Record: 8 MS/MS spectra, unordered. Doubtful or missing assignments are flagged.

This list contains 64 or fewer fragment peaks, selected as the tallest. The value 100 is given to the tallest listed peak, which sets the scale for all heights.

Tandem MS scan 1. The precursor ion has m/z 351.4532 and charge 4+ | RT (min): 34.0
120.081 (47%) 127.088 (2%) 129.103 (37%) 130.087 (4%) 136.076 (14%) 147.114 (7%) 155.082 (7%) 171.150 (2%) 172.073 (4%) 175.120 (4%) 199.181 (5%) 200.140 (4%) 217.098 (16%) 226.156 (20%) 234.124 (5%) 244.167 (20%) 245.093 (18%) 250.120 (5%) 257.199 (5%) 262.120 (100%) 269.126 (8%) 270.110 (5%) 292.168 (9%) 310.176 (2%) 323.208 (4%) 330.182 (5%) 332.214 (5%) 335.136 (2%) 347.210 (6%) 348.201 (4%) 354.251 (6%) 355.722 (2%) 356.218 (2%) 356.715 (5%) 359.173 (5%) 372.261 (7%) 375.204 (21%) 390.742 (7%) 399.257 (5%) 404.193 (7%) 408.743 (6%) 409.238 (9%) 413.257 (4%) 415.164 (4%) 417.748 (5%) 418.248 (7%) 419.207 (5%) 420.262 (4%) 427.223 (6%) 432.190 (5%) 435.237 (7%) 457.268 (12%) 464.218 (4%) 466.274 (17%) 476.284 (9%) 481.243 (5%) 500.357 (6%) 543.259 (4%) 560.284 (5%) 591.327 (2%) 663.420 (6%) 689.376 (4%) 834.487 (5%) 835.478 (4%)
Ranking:
1. FNLPPGNYKKPK (0.99)
Ion assignments: 120.081 immonium F, 127.088 internal-PG-CO, 129.103 y1-H2O, 130.087 y1-NH3, 136.076 immonium Y, 147.114 y1, 155.082 internal-PG, 172.073 internal-GN, 226.156 y2-H2O, 234.124 a2, 244.167 y2, 245.093 b2-NH3, 257.199 internal-KK, 262.120 b2, 269.126 internal-PGN, 292.168 internal-YK, 332.214 y5++, 335.136 internal-GNY, 347.210 a3, 354.251 y3-H2O, 372.261 y3, 375.204 b3, 409.238 y7-NH3++, 417.748 y7++, 420.262 internal-YKK, 432.190 internal-PGNY, 466.274 y8++, 500.357 y4, 560.284 internal-PGNYK, 663.420 y5, 834.487 y7

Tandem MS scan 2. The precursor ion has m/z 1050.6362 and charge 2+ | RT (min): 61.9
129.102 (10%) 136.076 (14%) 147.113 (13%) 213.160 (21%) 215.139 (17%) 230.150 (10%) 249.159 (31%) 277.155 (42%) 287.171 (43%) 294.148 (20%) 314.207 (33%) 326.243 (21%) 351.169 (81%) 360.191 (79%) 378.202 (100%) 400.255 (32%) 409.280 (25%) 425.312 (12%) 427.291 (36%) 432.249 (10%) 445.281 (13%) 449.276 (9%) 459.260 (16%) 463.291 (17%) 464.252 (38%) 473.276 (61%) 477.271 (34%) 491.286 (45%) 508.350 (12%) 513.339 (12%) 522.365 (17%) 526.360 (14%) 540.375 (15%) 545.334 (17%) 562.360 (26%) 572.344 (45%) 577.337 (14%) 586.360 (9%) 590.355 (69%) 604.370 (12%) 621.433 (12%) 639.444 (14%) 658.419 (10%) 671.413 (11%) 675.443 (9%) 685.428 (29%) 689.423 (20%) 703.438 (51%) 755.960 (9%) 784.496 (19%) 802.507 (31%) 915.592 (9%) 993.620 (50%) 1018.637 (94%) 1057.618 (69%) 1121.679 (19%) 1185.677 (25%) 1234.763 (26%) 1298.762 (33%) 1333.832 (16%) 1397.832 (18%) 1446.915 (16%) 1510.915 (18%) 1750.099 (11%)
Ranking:
1. LYTLVLVLQPQRVLLGM[Oxidation]K (0.99)
Ion assignments: 129.102 y1-H2O, 136.076 immonium Y, 147.113 y1, 213.160 internal-LV, 215.139 internal-TL, 230.150 y2-CH4SO, 249.159 a2, 277.155 b2, 287.171 y3-CH4SO, 294.148 y2, 314.207 internal-TLV, 326.243 internal-LVL, 351.169 y3, 360.191 b3-H2O, 378.202 b3, 400.255 y4-CH4SO, 425.312 internal-LVLV, 427.291 internal-TLVL, 463.291 a4, 464.252 y4, 473.276 b4-H2O, 477.271 internal-YTLV, 491.286 b4, 513.339 y5-CH4SO, 562.360 a5, 572.344 b5-H2O, 577.337 y5, 590.355 b5, 675.443 a6, 685.428 b6-H2O, 703.438 b6, 755.960 y13++, 784.496 b7-H2O, 802.507 b7, 915.592 b8, 993.620 y9-CH4SO, 1018.637 precursor-CH4SO++, 1057.618 y9, 1121.679 y10-CH4SO, 1185.677 y10, 1234.763 y11-CH4SO, 1298.762 y11, 1333.832 y12-CH4SO, 1397.832 y12, 1446.915 y13-CH4SO, 1510.915 y13, 1750.099 b15

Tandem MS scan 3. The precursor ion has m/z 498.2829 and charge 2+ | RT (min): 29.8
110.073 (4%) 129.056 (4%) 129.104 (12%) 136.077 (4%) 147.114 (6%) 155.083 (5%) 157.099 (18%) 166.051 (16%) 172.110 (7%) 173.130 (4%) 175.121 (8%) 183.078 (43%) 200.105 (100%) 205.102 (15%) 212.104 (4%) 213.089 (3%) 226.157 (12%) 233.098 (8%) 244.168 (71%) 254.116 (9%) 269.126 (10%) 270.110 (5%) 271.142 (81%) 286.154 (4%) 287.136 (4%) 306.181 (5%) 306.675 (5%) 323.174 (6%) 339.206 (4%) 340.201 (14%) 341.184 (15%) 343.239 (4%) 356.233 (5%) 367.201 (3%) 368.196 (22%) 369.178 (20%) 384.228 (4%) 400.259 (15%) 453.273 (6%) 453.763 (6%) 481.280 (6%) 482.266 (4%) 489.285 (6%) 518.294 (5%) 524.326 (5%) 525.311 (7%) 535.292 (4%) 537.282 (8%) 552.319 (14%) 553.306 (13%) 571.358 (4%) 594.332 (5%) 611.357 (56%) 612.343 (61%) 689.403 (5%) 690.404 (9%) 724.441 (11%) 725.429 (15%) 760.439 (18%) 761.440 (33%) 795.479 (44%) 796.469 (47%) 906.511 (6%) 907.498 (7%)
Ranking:
1. AQALPN[Deamidated]GVPK (0.99)
Ion assignments: 129.104 y1-H2O, 147.114 y1, 157.099 internal-GV, 172.110 a2, 183.078 b2-NH3, 200.105 b2, 213.089 internal-PN[Deamidated], 226.157 y2-H2O, 244.168 y2, 254.116 b3-NH3, 270.110 internal-PN[Deamidated]G, 271.142 b3, 306.675 y6++, 343.239 y3, 356.233 a4, 367.201 b4-NH3, 369.178 internal-PN[Deamidated]GV, 384.228 b4, 400.259 y4, 481.280 b5, 489.285 precursor-H2O++, 612.343 y6, 725.429 y7, 796.469 y8, 907.498 y9-NH3

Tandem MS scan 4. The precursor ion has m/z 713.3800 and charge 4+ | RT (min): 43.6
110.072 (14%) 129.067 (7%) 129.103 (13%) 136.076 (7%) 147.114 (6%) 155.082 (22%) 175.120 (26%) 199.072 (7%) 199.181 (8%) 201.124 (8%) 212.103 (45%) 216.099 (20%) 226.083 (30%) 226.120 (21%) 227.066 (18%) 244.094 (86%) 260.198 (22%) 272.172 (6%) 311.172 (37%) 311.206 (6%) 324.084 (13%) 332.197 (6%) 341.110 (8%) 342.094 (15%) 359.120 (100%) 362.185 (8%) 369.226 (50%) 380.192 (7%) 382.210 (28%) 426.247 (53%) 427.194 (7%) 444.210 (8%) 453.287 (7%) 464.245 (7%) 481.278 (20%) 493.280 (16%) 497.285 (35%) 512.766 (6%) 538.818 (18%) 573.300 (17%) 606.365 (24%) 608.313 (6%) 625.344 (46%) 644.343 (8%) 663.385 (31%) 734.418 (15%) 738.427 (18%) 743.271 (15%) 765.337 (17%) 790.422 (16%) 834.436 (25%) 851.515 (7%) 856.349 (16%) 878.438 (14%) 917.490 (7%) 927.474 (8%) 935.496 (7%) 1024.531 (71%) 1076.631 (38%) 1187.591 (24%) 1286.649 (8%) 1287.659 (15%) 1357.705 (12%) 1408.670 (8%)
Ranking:
1. HELLLGAGSGPGAGQQ[Deamidated]QATPGALLQAGPPR (0.30)
2. HELLLGAGSGPGAGQQQ[Deamidated]ATPGALLQAGPPR (0.30)
3. HELLLGAGSGPGAGQ[Deamidated]QQATPGALLQAGPPR (0.25)
4. HELLLGAGSGPGAGQQQATPGALLQAGPPR with an M+1 precursor (0.15)
Ion assignments for the leading candidate: 110.072 immonium H, 175.120 y1, 212.103 internal-GPG, 216.099 internal-AGS, 226.120 internal-PGA, 272.172 y2, 332.197 b6++, 362.185 b3-H2O, 369.226 y3, 380.192 b3, 426.247 y4, 493.280 b4, 497.285 y5, 538.818 y11++, 606.365 b5, 608.313 y6-NH3, 625.344 y6, 663.385 b6, 734.418 b7, 738.427 y7, 851.515 y8, 917.490 b10-H2O, 927.474 b20-H2O++, 935.496 b10, 1076.631 y11

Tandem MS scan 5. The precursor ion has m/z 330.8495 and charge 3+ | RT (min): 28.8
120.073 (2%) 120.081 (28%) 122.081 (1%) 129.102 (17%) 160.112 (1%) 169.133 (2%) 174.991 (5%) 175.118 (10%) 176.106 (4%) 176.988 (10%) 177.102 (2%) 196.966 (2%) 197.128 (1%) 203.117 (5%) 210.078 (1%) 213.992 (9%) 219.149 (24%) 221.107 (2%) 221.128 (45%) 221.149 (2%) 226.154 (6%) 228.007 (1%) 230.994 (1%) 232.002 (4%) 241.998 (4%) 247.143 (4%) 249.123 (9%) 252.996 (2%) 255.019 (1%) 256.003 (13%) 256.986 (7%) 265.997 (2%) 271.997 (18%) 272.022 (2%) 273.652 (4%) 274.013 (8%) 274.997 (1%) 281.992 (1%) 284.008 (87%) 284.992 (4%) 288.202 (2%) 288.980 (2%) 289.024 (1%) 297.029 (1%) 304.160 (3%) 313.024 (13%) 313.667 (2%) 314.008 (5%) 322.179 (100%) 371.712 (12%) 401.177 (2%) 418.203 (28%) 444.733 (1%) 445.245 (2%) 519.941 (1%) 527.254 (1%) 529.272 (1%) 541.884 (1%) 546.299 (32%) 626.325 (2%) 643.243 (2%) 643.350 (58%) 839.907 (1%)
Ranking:
1. TFVPKNER (0.99)
Ion assignments: 120.081 immonium F, 169.133 internal-VP-CO, 175.118 y1, 197.128 internal-VP, 219.149 internal-FV-CO, 221.128 a2, 226.154 internal-PK, 247.143 internal-FV, 249.123 b2, 273.652 y4++, 304.160 y2, 313.667 y5-NH3++, 322.179 y5++, 371.712 y6++, 401.177 y3-NH3, 418.203 y3, 445.245 b4, 529.272 y4-NH3, 546.299 y4, 626.325 y5-NH3, 643.350 y5

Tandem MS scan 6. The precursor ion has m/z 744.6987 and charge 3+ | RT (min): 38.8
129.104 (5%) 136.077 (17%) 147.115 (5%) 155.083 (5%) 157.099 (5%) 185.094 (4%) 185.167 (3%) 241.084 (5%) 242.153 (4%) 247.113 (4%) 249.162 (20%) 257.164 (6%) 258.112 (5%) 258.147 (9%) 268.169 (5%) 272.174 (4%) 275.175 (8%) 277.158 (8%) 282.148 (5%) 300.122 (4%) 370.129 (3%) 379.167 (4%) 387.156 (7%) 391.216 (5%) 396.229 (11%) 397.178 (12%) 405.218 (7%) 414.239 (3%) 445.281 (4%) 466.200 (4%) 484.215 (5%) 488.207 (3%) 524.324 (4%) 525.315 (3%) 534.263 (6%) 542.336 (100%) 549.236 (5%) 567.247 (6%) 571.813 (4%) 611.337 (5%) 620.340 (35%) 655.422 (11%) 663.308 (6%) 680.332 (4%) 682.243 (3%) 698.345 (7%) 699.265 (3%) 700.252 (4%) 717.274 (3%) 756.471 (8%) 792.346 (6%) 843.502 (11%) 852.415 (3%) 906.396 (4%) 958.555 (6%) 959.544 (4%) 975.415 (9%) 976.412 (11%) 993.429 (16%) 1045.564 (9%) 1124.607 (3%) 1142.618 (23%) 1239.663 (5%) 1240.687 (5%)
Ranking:
1. YLQEEENSPPSDSTIPGIQK (0.99)
Ion assignments: 129.104 y1-H2O, 136.077 immonium Y, 147.115 y1, 155.083 internal-PG, 157.099 internal-SP-CO, 185.094 internal-SP, 242.153 internal-LQ, 249.162 a2, 257.164 y2-H2O, 258.112 internal-QE, 258.147 y2-NH3, 268.169 internal-IPG, 275.175 y2, 277.158 b2, 282.148 internal-SPP, 300.122 internal-PSD, 387.156 internal-QEE, 396.229 internal-PGIQ, 397.178 internal-PPSD, 405.218 b3, 445.281 y4, 488.207 internal-PSDST, 525.315 y5-NH3, 534.263 b4, 542.336 y5, 571.813 y11++, 611.337 y12-H2O++, 620.340 y12++, 655.422 y6, 663.308 b5, 756.471 y7, 792.346 b6, 843.502 y8, 906.396 b7, 975.415 b8-H2O, 976.412 b8-H2O iso1, 993.429 b8, 1045.564 y10, 1124.607 y11-H2O, 1142.618 y11, 1239.663 y12

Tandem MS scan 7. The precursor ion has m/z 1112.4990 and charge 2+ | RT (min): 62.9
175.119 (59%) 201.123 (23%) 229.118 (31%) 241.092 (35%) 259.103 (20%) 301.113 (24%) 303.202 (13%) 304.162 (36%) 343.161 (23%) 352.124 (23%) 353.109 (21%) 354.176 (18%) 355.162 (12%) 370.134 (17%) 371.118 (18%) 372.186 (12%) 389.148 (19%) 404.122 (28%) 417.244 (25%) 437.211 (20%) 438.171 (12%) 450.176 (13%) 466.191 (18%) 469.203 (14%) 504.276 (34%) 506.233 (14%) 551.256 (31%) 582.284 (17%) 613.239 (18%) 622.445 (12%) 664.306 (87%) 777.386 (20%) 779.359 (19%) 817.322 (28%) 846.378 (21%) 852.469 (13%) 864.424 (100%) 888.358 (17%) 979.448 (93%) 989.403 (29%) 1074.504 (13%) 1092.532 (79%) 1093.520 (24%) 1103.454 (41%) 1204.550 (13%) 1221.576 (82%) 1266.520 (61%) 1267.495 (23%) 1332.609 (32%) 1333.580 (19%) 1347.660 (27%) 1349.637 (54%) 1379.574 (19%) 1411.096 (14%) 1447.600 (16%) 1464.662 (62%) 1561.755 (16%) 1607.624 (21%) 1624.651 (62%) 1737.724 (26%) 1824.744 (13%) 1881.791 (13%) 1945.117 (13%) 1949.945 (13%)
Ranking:
1. VENGSLC[Carbamidomethyl]DQEIDSIC[Carbamidomethyl]SIER (0.99)
Ion assignments: 175.119 y1, 201.123 a2, 229.118 b2, 241.092 internal-NGS-H2O, 259.103 internal-NGS, 301.113 internal-ENG, 304.162 y2, 343.161 b3, 372.186 internal-NGSL, 389.148 internal-LC[Carbamidomethyl]D, 404.122 internal-C[Carbamidomethyl]DQ, 417.244 y3, 469.203 b5-H2O, 504.276 y4, 582.284 b6-H2O, 664.306 y5, 777.386 y6, 864.424 y7, 979.448 y8, 1092.532 y9, 1204.550 y10-NH3, 1221.576 y10, 1332.609 y11-NH3, 1349.637 y11, 1447.600 b13, 1464.662 y12

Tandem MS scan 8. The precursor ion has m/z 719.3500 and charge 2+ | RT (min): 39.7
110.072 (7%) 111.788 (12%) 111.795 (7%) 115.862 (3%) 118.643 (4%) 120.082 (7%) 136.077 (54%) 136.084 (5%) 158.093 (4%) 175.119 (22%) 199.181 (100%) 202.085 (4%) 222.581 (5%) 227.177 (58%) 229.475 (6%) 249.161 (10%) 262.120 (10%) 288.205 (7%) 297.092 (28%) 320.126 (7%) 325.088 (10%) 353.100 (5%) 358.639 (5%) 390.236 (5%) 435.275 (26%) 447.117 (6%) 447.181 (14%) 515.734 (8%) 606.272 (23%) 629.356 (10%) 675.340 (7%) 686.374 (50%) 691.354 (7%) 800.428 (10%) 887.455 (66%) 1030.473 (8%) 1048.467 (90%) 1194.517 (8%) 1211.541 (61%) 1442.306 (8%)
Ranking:
1. LLYC[Carbamidomethyl]SN[Deamidated]GGHFLR (0.90)
Ion assignments: 110.072 immonium H, 120.082 immonium F, 136.077 immonium Y, 158.093 y1-NH3, 175.119 y1, 199.181 a2, 227.177 b2, 288.205 y2, 390.236 b3, 435.275 y3, 515.734 y9-H2O++, 606.272 y10++, 629.356 y5, 686.374 y6, 1030.473 y9-H2O, 1048.467 y9, 1194.517 y10-NH3, 1211.541 y10

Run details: The analysed material came from Homo sapiens. Protease used: trypsin. For these spectra the fragmentation method was HCD.